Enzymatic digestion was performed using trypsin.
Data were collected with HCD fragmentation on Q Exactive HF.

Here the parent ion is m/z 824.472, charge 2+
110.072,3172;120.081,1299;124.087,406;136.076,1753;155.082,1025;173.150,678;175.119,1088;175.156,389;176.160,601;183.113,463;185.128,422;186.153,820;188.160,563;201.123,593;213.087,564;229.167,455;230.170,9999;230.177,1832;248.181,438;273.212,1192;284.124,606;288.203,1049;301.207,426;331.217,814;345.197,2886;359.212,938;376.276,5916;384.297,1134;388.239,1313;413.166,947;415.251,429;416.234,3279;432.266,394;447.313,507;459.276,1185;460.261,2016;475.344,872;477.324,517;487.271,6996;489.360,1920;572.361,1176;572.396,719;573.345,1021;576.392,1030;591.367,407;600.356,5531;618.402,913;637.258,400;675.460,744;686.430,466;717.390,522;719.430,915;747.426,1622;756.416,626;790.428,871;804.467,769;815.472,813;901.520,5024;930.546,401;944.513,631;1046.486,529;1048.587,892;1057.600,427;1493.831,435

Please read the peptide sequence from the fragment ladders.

The precursor m/z of 824.472 at charge 2+ translates to a neutral mass of 1646.929 Da.

y ladder from the C-terminus, baseline water + proton = 19.018:
y1 376.276: +357.258 = K(+229.16)
y2 489.360: +113.084 = L/I
y3 618.402: +129.042 = E
y? 804.467: +186.065 = a mass that would fit W, or A + D, or E + G
y? 901.520: +97.053 = P
y? 1048.587: +147.067 = F
Gap between the last y ion and the whole peptide (MH+): 599.35 = residues not identified by this step

Series: b; read from: N-terminus; start: a proton (1.007):
b1 345.197: +344.190 = D with the terminal +229.16
b2 416.234: +71.037 = A
b3 487.271: +71.037 = A
b4 600.356: +113.085 = L/I
b5 747.426: +147.070 = F

That gives [TMT6plex]-DAALFP<gap 186.065>ELK[TMT6plex]; these steps do not settle the rest. Read L as L or I.

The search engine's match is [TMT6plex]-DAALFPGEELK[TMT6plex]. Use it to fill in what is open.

The gap of 186.065 is GE, calculated 186.064.
Calculated mass 1646.929 Da; observed 1646.929 Da.

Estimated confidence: firm, 99%
Fragment matches: 230.17 [cleaved tag], 487.27 [b3], 376.28 [y1], 600.36 [b4], 901.52 [y6], 416.23 [b2], 345.20 [b1], 489.36 [y2], 747.43 [b5], 388.24 [a2], 120.08 [F immonium], 459.28 [a3], 572.36 [a4], 155.08 [internal PG], 413.17 [internal PGEE], 719.43 [a5], 618.40 [y3], 1048.59 [y7], 815.47 [precursor-H2O^2], 804.47 [y5], 284.12 [internal PGE], 185.13 [internal AL]